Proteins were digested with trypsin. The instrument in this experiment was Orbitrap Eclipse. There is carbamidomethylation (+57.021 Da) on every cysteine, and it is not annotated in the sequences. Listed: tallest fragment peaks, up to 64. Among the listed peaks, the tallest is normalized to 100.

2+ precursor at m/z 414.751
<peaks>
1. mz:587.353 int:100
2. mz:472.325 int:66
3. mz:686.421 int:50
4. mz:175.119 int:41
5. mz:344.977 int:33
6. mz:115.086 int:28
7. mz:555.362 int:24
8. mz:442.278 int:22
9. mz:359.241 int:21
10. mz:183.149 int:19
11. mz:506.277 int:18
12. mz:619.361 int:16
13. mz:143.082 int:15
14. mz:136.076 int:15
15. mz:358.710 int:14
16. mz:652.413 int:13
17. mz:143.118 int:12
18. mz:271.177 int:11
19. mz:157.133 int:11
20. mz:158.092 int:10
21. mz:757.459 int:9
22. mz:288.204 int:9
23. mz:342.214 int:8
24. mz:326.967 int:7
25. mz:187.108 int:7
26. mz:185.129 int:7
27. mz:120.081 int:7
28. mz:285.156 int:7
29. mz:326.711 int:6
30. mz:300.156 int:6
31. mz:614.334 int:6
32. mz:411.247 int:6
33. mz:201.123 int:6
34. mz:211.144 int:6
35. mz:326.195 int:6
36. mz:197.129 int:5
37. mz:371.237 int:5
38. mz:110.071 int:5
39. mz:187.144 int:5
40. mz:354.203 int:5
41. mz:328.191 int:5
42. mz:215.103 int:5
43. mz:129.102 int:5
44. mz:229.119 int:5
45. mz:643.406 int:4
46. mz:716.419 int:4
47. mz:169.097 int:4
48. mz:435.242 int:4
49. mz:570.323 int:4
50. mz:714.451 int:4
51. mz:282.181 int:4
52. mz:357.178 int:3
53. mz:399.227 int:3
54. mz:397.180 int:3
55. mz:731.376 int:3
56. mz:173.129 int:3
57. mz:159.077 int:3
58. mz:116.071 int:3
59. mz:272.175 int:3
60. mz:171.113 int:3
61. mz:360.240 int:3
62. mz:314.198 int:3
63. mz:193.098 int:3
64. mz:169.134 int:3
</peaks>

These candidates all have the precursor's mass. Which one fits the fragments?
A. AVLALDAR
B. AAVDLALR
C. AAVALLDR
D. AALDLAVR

Answer: B
Match counts for b and y ions: 3 for A, 9 for B, 5 for C and 4 for D.

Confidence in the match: 99%
Assigned peaks: 175.119: y1; 288.204: y2; 359.241: y3; 472.325: y4; 587.353: y5; 686.421: y6; 757.459: y7; 143.082: b2; 357.178: b4; 158.092: y1-NH3; 271.177: y2-NH3; 342.214: y3-NH3; 570.323: y5-NH3; 115.086: a2; 143.118: int(AV-CO); 157.133: int(LA-CO); 171.113: int(AV); 185.129: int(LA); 187.108: int(VD-CO); 201.123: int(DL-CO); 215.103: int(VD); 229.119: int(DL); 300.156: int(DLA); 399.227: int(AVDL)